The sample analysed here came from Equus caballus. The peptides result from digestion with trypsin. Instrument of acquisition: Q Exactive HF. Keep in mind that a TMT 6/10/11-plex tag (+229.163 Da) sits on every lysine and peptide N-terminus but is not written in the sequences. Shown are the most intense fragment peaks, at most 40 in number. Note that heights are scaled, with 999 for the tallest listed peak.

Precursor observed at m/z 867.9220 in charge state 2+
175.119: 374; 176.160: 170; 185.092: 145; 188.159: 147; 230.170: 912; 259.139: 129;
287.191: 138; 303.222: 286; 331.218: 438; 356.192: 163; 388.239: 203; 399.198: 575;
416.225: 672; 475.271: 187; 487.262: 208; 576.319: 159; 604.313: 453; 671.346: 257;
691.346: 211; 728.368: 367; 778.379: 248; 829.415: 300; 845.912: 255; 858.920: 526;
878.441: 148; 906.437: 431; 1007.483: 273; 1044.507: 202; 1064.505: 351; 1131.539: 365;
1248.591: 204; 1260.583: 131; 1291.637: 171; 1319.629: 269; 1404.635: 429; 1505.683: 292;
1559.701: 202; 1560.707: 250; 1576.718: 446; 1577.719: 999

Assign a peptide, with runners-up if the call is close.
TGSESSQTGPSAPSGR, 0.99

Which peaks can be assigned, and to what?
{"y1": 175.119, "y4": 416.225, "y5": 487.262, "y7": 671.346, "y8": 728.368, "y9": 829.415, "y11": 1044.507, "y12": 1131.539, "y13": 1260.583, "y15": 1404.635, "b1": 331.218, "b2": 388.239, "b3": 475.271, "b4": 604.313, "b5": 691.346, "b6": 778.379, "b7": 906.437, "b8": 1007.483, "b9": 1064.505, "b11": 1248.591, "b12": 1319.629, "y4-NH3": 399.198, "a1": 303.222, "a4": 576.319, "a7": 878.441, "a12": 1291.637, "parent-H2O^2+": 858.920, "internal PS": 185.092, "tag ion": 230.170}

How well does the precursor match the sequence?
The calculated m/z is 867.9264, so the error is -5.1 ppm.

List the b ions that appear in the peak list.
b1, b2, b3, b4, b5, b6, b7, b8, b9, b11 and b12.